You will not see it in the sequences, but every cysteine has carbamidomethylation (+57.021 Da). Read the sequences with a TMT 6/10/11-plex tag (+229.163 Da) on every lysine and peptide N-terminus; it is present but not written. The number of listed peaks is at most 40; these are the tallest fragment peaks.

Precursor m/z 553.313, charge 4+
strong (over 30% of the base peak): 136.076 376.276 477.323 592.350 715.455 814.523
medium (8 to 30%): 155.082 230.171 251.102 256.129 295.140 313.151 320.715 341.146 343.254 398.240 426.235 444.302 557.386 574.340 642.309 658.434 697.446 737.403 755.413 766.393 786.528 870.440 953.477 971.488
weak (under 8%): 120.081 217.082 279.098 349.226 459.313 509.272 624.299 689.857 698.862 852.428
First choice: LTLTGVPGTGITDYDTK
Confidence: 0.99
Other possibilities: none in contention
Mods: only the fixed ones
Molecular formula: C93[13C]8H166N20[15N]2O32
Calculated mass: 2209.2248 Da
Explained intensity: 84%
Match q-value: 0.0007
Source protein: Uncharacterized protein (EU348_02320, A0A411DIA5)
Measured neutral mass: 2209.223 Da
Order not fixed by the main ion series: P7-I11
Peak annotations: imm Y at 136.08, int(PG) at 155.08, int(TD) at 217.08, tag ion at 230.17, int(DY-CO) at 251.10, int(PGT) at 256.13, int(DY) at 279.10, int(PGTG) at 313.15, b1 at 343.25, y1 at 376.28, int(PGTGI) at 426.24, b2 at 444.30, y2-H2O at 459.31, y2 at 477.32, b3 at 557.39, y3-H2O at 574.34, y3 at 592.35, b4 at 658.43, y11-H2O++ at 689.86, b5-H2O at 697.45, y11++ at 698.86, b5 at 715.46, y4-H2O at 737.40, y4 at 755.41, a6 at 786.53, b6 at 814.52, y5-H2O at 852.43, y5 at 870.44, y6-H2O at 953.48, y6 at 971.49

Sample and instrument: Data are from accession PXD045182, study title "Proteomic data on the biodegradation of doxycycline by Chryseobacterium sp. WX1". Biological source: Chryseobacterium sp. P567. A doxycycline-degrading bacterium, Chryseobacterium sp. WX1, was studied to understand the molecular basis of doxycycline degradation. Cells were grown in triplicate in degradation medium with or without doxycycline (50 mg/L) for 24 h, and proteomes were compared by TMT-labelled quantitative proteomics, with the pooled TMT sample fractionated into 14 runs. Conditions of this sample: strain: WX1; material: cells; time: 24 h; medium: doxycycline degradation medium. The protein sample was treated with trypsin for digestion. Spectra were acquired by HCD fragmentation; the instrument was Orbitrap Exploris 480.